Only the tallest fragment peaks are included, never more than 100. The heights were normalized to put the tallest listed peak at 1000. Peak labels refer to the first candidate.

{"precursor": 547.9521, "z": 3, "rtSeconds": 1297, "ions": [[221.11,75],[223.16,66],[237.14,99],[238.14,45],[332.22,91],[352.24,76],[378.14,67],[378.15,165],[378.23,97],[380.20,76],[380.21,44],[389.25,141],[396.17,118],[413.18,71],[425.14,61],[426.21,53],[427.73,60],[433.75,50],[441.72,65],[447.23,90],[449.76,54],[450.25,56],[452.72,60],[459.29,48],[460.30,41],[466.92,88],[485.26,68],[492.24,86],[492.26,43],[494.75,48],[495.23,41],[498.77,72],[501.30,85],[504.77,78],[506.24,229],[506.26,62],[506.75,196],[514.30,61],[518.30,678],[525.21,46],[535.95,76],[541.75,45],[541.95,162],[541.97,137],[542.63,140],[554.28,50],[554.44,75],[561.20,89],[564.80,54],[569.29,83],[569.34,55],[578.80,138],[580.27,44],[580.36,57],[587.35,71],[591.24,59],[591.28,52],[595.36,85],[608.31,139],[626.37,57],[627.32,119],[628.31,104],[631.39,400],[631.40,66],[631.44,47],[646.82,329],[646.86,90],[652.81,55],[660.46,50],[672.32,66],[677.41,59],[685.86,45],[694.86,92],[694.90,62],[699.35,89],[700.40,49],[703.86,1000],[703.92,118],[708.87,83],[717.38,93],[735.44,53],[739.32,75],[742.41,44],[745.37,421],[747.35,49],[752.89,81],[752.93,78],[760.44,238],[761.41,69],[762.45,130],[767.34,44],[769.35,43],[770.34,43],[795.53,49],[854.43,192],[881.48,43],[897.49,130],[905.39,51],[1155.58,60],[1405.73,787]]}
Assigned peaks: y3 +LTR = 389.25, y4 +E = 518.30, y5 +L = 631.39, y6 +E = 760.44, y7 +H = 897.49, y9 +EE = 1155.58, y10++ +H = 646.82, y11 +L = 1405.73, y12++ +V = 752.89, b6 = 745.37, b7++ +H = 441.72, b8++ +E = 506.24, b10++ +LE = 627.32, y6-H2O = 742.41, y8-H2O++ = 504.77, y9-H2O++ = 569.29, y11-NH3++ = 694.86, b3-H2O = 332.22, a6 = 717.38, prec-H2O+++ = 541.95, internal LHE = 380.20
Candidate sequences:
* HVLHEEHELELTR (99%)
PTMs: none; Molecular formula: C71H112N22O23; Precursor error: +4.5 ppm; Observed mass: 1640.834 Da

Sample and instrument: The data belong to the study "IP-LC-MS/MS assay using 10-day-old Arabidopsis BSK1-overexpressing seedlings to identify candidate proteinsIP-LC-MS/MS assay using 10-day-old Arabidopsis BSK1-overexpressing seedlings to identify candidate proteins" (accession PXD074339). This sample is of Arabidopsis thaliana origin. Recorded for this sample: material: seedlings; time: 10 days; extract: anti-GFP immunoprecipitation. Proteolytic enzyme: trypsin. Recorded with CID fragmentation (instrument: timsTOF Pro).